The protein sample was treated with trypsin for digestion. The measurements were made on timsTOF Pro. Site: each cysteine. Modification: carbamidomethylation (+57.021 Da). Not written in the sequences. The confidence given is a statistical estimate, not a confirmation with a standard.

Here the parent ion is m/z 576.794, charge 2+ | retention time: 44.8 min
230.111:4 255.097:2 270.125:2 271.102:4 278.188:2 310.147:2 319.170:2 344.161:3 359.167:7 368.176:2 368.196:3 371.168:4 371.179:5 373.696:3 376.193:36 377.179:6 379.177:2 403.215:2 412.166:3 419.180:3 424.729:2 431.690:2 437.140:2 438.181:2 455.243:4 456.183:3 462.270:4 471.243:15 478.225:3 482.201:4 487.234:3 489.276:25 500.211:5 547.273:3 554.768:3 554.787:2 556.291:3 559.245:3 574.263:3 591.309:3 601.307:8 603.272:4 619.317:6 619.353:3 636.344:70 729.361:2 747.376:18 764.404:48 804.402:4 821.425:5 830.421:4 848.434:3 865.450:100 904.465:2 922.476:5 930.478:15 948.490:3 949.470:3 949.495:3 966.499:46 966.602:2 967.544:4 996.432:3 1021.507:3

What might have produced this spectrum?
WTTQFIGGSR
How sure: 99%
Other candidates: none found

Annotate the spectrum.
865.45 y8+
636.34 y6+
764.40 y7+
966.50 y9+
376.19 y4+
489.28 y5+
747.38 y7-NH3+
359.17 y4-NH3+
619.32 y6-NH3+
377.18 int TQF
500.21 b4-NH3+
230.11 int TQ
371.17 b3-H2O+
949.50 y9-H2O+ M+1
948.49 y9-H2O+
373.70 y7-H2O++
478.23 int TTQF
949.47 y9-NH3+
319.17 y3+
270.13 b2-H2O+

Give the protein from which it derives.
Uncharacterized LOC109095931 (si:ch1073-126c3.2, A0A8C1PWW3, Cyprinus carpio), residues 147 to 156.

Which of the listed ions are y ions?
y3, y4, y5, y6, y7, y8 and y9.